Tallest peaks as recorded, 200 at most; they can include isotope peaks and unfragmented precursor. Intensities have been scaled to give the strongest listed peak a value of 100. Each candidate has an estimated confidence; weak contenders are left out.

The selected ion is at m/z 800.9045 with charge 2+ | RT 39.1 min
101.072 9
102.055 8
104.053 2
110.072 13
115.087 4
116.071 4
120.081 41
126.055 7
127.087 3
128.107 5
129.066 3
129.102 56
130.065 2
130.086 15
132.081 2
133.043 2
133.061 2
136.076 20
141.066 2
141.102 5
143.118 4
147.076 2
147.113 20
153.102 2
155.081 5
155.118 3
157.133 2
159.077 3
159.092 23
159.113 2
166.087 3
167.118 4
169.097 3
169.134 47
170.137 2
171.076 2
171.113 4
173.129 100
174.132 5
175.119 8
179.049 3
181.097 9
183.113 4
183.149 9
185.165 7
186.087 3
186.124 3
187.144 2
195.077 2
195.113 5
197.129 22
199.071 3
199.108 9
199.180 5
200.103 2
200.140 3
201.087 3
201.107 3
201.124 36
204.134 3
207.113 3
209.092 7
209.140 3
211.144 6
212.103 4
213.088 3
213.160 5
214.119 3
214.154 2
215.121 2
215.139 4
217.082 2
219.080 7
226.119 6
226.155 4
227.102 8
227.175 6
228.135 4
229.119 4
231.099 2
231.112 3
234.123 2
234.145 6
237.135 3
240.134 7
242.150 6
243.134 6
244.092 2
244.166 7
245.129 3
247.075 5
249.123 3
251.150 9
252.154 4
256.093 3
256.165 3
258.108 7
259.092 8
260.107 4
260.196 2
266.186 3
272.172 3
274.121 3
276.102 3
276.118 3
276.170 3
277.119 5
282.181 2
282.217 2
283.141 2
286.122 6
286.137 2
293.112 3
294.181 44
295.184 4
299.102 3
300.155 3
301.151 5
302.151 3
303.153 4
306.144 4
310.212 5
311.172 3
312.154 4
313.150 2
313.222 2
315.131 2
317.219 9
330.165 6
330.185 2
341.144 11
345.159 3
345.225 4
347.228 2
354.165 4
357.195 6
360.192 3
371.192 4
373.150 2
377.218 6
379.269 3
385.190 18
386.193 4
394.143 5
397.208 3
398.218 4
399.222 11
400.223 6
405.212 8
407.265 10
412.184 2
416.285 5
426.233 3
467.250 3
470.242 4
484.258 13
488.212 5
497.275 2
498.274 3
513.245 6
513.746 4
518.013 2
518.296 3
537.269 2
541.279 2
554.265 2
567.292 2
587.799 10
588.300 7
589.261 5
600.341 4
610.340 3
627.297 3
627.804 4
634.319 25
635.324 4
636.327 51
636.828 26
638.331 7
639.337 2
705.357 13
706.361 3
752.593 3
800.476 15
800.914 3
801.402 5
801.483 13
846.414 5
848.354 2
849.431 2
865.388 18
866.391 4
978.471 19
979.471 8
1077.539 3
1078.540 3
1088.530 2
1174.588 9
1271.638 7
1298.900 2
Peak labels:
a2: 173.13
y1-H2O: 129.10
y11^2+: 636.33
internal-PV-CO: 169.13
y2: 294.18
F immonium: 120.08
b2: 201.12
y11^2+ iso1: 636.83
y5: 634.32
internal-PV: 197.13
y1: 147.11
y8: 978.47
y7: 865.39
y1-NH3: 130.09
y6: 705.36
internal-PNE: 341.14
internal-PPVI: 407.27
y10^2+: 587.80
internal-EP-CO: 199.11
y10: 1174.59
internal-EP: 227.10
y3-H2O: 405.21
y8 iso1: 979.47
E immonium: 102.06
y11: 1271.64
internal-VI-CO: 185.17
internal-PPVIC[Carbamidomethyl]A: 638.33
y10^2+ iso1: 588.30
internal-EP-H2O: 209.09
b3: 330.17
a2 iso1: 174.13
internal-PVI: 310.21
internal-VI: 213.16
internal-AP-CO: 141.10
internal-EF: 277.12
internal-PNEF: 488.21
internal-PP: 195.11
internal-PN: 212.10
internal-PP-CO: 167.12
internal-VE: 229.12
y7 iso1: 866.39
internal-PVIC[Carbamidomethyl]: 470.24
b3-H2O: 312.15
y2 iso1: 295.18
b2-H2O: 183.11
y5 iso1: 635.32
internal-AP: 169.10
y6 iso1: 706.36
internal-IC[Carbamidomethyl]A: 345.16
y2-H2O: 276.17
internal-EF-CO: 249.12
y9: 1077.54
y9 iso1: 1078.54
internal-IC[Carbamidomethyl]: 274.12
internal-PVIC[Carbamidomethyl]A: 541.28
internal-PPVIC[Carbamidomethyl]: 567.29
C(cam) immonium: 133.04
internal-NE: 244.09
internal-PPVIC[Carbamidomethyl]A iso1: 639.34
internal-PV-CO iso1: 170.14
y4: 537.27
internal-APNE: 412.18
internal-APN: 283.14
y7-NH3: 848.35
Peptide: TVEPPVIC[Carbamidomethyl]APNEFK
How sure: 99%
Elemental formula: C72H113N17O22S
Precursor error: -1.4 ppm
Matched intensity: 56%
Bonds covered: 11 of 13
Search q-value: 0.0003
Observed mass: 1599.794 Da

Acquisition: The sample comes from Macrostomum lignano. Experimental condition: strain: DV1. The peptides come from proteins digested with trypsin. Acquisition: HCD on Q Exactive.